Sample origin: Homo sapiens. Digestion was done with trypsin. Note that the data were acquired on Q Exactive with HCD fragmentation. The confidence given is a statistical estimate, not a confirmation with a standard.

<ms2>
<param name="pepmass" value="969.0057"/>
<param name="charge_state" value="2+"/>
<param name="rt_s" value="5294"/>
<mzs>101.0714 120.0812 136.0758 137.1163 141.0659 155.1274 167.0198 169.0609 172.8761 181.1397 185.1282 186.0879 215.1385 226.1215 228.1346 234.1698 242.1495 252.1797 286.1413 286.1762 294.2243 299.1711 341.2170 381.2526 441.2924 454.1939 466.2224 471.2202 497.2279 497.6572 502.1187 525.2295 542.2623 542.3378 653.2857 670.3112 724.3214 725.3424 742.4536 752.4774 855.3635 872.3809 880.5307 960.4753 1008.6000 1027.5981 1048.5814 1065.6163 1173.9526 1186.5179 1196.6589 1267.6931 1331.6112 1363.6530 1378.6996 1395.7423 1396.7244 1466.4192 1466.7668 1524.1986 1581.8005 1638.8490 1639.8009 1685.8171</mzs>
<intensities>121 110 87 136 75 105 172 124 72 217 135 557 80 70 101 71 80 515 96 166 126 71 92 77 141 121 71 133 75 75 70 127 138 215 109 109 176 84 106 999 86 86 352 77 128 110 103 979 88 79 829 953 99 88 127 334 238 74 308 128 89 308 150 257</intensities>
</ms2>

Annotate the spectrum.
imm. Q 101.0714 | imm. F 120.0812 | b2-NH3 169.0609 | y1 181.1397 | b2 186.0879 | IT internal 215.1385 | NI internal 228.1346 | IGD internal 286.1413 | y2 294.2243 | b3 299.1711 | y3 441.2924 | b5-NH3 454.1939 | b5 471.2202 | b6-NH3 525.2295 | b6 542.2623 | y4 542.3378 | b7-NH3 653.2857 | b7 670.3112 | b8-NH3 724.3214 | y6 752.4774 | b9-NH3 855.3635 | b9 872.3809 | y7 880.5307 | precursor-NH3 2+ 960.4753 | y8 1008.6000 | y9-NH3 1048.5814 | y9 1065.6163 | y10 1196.6589 | y11 1267.6931 | y12-NH3 1378.6996 | y12 1395.7423 | y13 1466.7668 | y14 1581.8005 | y15 1638.8490

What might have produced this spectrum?
- ANIGDAQAMGQQPITFLR[+6.0201] | near certain

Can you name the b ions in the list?
b2, b3, b5, b6, b7 and b9.

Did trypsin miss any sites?
None.

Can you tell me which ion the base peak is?
Ion y6 is the peak at m/z 752.4774: the last 6 residues (PITFLR), charge 1+.

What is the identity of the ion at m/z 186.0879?
m/z 186.0879 is b2: the first 2 residues (AN), charge 1+.